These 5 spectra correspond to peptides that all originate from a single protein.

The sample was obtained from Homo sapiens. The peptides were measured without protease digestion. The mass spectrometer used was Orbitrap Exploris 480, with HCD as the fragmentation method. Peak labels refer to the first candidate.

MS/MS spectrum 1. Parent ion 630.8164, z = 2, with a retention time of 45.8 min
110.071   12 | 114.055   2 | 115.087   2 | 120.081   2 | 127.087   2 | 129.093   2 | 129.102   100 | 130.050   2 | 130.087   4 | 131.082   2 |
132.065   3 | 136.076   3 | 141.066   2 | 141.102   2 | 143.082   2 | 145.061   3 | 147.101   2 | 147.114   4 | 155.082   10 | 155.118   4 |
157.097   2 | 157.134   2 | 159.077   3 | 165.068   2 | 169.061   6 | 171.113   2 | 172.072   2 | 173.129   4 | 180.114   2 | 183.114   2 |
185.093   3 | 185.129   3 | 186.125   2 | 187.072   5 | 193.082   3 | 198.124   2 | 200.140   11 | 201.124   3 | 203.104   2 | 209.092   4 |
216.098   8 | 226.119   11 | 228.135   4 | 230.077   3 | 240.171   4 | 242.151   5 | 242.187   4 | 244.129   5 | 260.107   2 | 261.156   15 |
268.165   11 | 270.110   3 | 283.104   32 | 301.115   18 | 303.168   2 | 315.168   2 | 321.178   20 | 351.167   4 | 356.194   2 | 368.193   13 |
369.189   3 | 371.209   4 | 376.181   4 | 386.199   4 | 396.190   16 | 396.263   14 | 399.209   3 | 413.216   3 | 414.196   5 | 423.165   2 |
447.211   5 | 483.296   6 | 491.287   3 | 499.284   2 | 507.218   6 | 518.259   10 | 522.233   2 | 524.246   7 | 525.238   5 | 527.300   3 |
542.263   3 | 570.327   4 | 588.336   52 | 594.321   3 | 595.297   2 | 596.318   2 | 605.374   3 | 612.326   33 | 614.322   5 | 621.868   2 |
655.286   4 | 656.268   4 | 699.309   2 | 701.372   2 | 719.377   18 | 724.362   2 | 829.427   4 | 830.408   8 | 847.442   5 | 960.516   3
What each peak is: [(193.08, "y2"), (321.18, "y3"), (491.29, "y5"), (588.34, "y6"), (719.38, "y7"), (847.44, "y8"), (960.52, "y9"), (187.07, "b2"), (301.12, "b3"), (414.20, "b4"), (542.26, "b5"), (303.17, "y3-H2O"), (570.33, "y6-H2O"), (701.37, "y7-H2O"), (829.43, "y8-H2O"), (830.41, "y8-NH3"), (169.06, "b2-H2O"), (283.10, "b3-H2O"), (396.19, "b4-H2O"), (524.25, "b5-H2O"), (655.29, "b6-H2O"), (656.27, "b6-NH3"), (159.08, "a2"), (268.17, "internal-PGI"), (356.19, "internal-NLQ"), (396.26, "internal-PGIK"), (399.21, "internal-MPGI"), (413.22, "internal-GNLQ"), (483.30, "internal-PGIKS")]
Suggested sequence: EGNLQMPGIKSS (99%)

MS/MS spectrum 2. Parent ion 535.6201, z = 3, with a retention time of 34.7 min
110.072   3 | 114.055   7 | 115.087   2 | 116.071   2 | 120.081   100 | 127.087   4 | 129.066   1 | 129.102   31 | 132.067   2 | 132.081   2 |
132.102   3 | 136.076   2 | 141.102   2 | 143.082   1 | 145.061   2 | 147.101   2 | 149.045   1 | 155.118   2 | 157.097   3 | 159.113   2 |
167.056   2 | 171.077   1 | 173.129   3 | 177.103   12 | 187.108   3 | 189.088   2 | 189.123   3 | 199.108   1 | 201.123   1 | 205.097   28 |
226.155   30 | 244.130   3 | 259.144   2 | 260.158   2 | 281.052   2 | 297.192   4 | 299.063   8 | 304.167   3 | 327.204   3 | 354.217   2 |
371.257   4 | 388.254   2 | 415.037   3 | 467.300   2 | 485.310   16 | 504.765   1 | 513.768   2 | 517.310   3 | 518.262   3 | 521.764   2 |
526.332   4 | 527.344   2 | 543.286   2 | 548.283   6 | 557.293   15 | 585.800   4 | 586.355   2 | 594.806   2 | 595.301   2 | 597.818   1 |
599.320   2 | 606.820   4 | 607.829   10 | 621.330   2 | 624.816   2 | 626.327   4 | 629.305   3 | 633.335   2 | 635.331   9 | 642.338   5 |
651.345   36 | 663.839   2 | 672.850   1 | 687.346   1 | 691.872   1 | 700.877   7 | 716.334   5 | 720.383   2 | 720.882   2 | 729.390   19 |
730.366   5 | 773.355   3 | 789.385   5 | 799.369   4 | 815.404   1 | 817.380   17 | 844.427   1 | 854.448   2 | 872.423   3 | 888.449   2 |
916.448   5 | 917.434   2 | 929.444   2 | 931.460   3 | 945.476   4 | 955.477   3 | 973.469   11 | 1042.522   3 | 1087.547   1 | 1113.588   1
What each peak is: [(132.10, "y1"), (189.12, "y2"), (260.16, "y3"), (388.25, "y4"), (485.31, "y5"), (586.36, "y6"), (1113.59, "y11"), (607.83, "y12^2"), (651.35, "y13^2"), (700.88, "y14^2"), (729.39, "y15^2"), (205.10, "b2"), (304.17, "b3"), (599.32, "y12-NH3^2"), (642.34, "y13-H2O^2"), (691.87, "y14-H2O^2"), (720.38, "y15-H2O^2"), (720.88, "y15-NH3^2"), (817.38, "b8-NH3"), (177.10, "a2"), (129.07, "internal-AG"), (129.10, "internal-GV-CO"), (157.10, "internal-GV"), (159.11, "internal-VS-CO"), (171.08, "internal-ST-H2O"), (187.11, "internal-VS"), (189.09, "internal-ST"), (199.11, "internal-TP"), (226.16, "internal-PK"), (244.13, "internal-GVS"), (297.19, "internal-PKA"), (327.20, "internal-TPK"), (354.22, "internal-PKAG"), (120.08, "immonium F")]
Suggested sequence: FGVSTGREGQTPKAGL (99%)

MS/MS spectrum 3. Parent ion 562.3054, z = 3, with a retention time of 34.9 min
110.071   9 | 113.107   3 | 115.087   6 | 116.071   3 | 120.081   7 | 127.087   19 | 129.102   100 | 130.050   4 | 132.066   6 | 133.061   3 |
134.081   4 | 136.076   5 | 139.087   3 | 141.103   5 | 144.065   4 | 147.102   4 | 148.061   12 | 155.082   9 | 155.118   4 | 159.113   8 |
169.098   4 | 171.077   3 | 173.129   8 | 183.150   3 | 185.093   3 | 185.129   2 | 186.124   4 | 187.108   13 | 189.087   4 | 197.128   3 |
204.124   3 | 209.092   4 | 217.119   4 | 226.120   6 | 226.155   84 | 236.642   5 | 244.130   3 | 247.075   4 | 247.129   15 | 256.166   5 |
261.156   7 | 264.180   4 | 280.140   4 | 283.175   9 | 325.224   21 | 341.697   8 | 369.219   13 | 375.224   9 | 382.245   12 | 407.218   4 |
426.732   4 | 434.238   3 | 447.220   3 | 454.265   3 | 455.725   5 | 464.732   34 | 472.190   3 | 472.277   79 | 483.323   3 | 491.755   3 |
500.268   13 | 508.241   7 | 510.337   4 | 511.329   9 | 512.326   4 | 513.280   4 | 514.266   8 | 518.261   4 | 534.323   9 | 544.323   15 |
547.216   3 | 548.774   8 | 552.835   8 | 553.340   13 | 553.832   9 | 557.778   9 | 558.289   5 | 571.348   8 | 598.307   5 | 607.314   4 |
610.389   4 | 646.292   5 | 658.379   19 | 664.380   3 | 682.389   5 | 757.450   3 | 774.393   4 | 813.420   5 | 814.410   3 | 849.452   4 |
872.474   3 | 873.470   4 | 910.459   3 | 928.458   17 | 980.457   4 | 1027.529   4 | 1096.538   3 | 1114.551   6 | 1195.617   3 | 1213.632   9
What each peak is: [(148.06, "y1"), (247.13, "y2"), (375.22, "y3"), (472.28, "y4"), (236.64, "y4^2"), (571.35, "y5"), (658.38, "y6"), (757.45, "y7"), (872.47, "y8"), (155.08, "b2"), (283.18, "b3"), (382.25, "b4"), (510.34, "b5"), (682.39, "b7"), (341.70, "b7^2"), (813.42, "b8"), (407.22, "b8^2"), (928.46, "b9"), (464.73, "b9^2"), (1027.53, "b10"), (514.27, "b10^2"), (1114.55, "b11"), (557.78, "b11^2"), (1213.63, "b12"), (607.31, "b12^2"), (130.05, "y1-H2O"), (454.27, "y4-H2O"), (553.34, "y5-H2O"), (664.38, "b7-H2O"), (455.73, "b9-H2O^2"), (1096.54, "b11-H2O"), (548.77, "b11-H2O^2"), (1195.62, "b12-H2O"), (598.31, "b12-H2O^2"), (127.09, "a2"), (159.11, "internal-VS-CO"), (169.10, "internal-VS-H2O"), (186.12, "internal-KG"), (187.11, "internal-VS"), (197.13, "internal-VP"), (226.16, "internal-PK"), (247.08, "internal-DM"), (325.22, "internal-PKV")]
Suggested sequence: GPKVKGDMDVSVPKVE (99%)

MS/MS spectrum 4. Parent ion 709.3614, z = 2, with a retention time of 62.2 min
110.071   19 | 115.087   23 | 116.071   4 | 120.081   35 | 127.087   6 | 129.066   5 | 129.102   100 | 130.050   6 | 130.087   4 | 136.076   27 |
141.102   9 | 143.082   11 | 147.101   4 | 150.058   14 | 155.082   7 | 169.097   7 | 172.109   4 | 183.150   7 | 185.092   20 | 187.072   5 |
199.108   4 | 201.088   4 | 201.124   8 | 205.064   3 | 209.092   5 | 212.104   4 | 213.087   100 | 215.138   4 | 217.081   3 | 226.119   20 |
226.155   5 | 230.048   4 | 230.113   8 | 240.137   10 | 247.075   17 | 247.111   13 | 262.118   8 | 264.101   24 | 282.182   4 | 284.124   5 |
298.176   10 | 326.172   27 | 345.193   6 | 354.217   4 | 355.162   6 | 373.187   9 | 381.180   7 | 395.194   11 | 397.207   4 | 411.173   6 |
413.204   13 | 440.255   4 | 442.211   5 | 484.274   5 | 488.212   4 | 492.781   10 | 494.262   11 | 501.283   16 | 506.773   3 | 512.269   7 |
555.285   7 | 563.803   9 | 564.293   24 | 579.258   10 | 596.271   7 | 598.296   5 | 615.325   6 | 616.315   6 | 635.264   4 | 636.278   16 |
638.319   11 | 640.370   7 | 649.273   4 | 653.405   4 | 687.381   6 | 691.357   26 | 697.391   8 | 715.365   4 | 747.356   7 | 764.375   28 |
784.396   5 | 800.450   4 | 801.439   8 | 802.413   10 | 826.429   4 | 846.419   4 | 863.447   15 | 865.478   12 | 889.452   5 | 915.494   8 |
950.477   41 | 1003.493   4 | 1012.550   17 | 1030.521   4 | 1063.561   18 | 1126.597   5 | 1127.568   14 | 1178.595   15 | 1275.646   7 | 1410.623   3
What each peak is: [(150.06, "y1"), (264.10, "y2"), (411.17, "y3"), (579.26, "y5"), (636.28, "y6"), (764.38, "y7"), (863.45, "y8"), (950.48, "y9"), (1063.56, "y10"), (1178.60, "y11"), (1275.65, "y12"), (638.32, "y12^2"), (143.08, "b2"), (240.14, "b3"), (355.16, "b4"), (555.29, "b6"), (247.08, "y2-NH3"), (747.36, "y7-NH3"), (846.42, "y8-NH3"), (115.09, "a2"), (226.12, "internal-GPA"), (284.12, "internal-APD"), (326.17, "internal-PDI"), (354.22, "internal-KGPA"), (373.19, "internal-GPAF"), (397.21, "internal-APDI"), (413.20, "internal-PDIS"), (512.27, "internal-PDISV"), (640.37, "internal-PDISVK"), (120.08, "immonium F")]
Suggested sequence: AAPDISVKGPAFNM (99%)

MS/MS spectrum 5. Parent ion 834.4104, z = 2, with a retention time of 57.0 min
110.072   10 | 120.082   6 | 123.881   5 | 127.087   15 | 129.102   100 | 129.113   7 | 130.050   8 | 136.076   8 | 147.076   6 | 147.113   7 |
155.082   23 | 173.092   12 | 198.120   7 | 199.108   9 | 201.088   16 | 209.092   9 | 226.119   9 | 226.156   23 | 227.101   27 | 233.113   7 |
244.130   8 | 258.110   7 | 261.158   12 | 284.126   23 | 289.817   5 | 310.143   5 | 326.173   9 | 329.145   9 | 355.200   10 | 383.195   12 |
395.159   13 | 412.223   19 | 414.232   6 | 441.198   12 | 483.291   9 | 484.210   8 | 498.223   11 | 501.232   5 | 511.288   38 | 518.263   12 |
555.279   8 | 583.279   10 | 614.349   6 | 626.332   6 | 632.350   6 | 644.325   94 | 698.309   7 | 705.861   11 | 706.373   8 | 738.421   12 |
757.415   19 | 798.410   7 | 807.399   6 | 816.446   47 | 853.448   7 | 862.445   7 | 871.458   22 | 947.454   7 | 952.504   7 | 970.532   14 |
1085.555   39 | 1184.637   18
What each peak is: [(233.11, "y2"), (644.33, "y6"), (757.42, "y7"), (871.46, "y8"), (970.53, "y9"), (1085.56, "y10"), (1184.64, "y11"), (705.86, "y13^2"), (201.09, "b2"), (258.11, "b3"), (484.21, "b5"), (583.28, "b6"), (698.31, "b7"), (853.45, "y8-H2O"), (952.50, "y9-H2O"), (173.09, "a2"), (555.28, "a6"), (284.13, "internal-EGP"), (326.17, "internal-PEV"), (329.15, "internal-DVN"), (383.20, "internal-GPEV"), (412.22, "internal-PKAD"), (441.20, "internal-PEVD"), (511.29, "internal-PKADV")]
Suggested sequence: AEGPEVDVNLPKADVD (99%)

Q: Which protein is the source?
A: Neuroblast differentiation-associated protein AHNAK (AHNAK, Q09666).